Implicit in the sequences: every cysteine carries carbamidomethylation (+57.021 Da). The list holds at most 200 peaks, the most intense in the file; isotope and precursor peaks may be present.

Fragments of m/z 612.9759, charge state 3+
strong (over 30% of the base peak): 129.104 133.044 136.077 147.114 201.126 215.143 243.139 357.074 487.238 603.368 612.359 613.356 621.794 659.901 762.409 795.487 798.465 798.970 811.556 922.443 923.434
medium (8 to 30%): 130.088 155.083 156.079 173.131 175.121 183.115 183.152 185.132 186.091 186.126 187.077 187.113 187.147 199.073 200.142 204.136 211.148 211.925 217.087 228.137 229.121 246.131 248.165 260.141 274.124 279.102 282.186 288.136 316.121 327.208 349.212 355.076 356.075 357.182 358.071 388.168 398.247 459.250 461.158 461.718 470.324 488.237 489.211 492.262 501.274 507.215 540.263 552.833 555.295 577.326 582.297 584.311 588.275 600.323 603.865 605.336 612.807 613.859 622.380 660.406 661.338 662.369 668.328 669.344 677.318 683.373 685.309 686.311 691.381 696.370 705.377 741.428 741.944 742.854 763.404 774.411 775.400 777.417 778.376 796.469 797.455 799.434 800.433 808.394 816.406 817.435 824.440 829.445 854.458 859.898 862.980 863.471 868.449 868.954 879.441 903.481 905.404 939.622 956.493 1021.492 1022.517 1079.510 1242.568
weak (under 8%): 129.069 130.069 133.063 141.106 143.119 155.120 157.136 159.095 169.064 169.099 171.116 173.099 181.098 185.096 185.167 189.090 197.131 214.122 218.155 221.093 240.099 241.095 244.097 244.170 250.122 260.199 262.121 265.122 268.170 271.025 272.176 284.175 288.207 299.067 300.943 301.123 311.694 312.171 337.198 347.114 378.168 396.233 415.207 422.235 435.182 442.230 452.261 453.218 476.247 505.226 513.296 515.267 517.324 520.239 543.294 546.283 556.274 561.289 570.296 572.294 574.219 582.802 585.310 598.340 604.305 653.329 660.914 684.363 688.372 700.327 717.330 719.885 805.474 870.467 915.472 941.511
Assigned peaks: y1 +K at 147.114; y2 +T at 248.165; y3 +T at 349.212; y5 +DI at 577.326; y6 +Q at 705.377; y7 +G at 762.409; y8 +C at 922.443; y8++ at 461.718; b2 +CI at 274.124; b3 +N at 388.168; b4 +V at 487.238; b5 +L at 600.323; b7 +SE at 816.406; b8 +V at 915.472; y1-H2O at 129.104; y1-NH3 at 130.088; y8-NH3 at 905.404; b6-H2O at 669.344; b11-H2O at 1242.568; a1 at 133.044; a2 at 246.131; int INV at 327.208; int QDI at 357.182; b4 isotope at 488.237
Candidates, best first:
- CINVLSEVCGQDITTK (near certain, 99%)
Mods: only the fixed ones; Theoretical neutral mass: 1835.8757 Da; Mass error: +16.4 ppm; Intensity explained: 19%; Backbone bonds with an ion: 12 of 15; Protein: Serine/threonine-protein phosphatase 2A 65 kDa regulatory subunit A alpha isoform (PPP2R1A, P30153); Location: 504-519; Organism: Homo sapiens; Neutral mass: 1835.906 Da; Specificity: one end was not made by the enzyme

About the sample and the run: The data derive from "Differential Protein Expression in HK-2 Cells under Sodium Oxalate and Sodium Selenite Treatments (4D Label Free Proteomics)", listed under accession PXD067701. Sample species: Homo sapiens. Sample conditions: strain: HK-2; material: cells; treatment: sodium oxalate. Enzymatic digestion was performed using trypsin. Instrument = Q Exactive; fragmentation = HCD.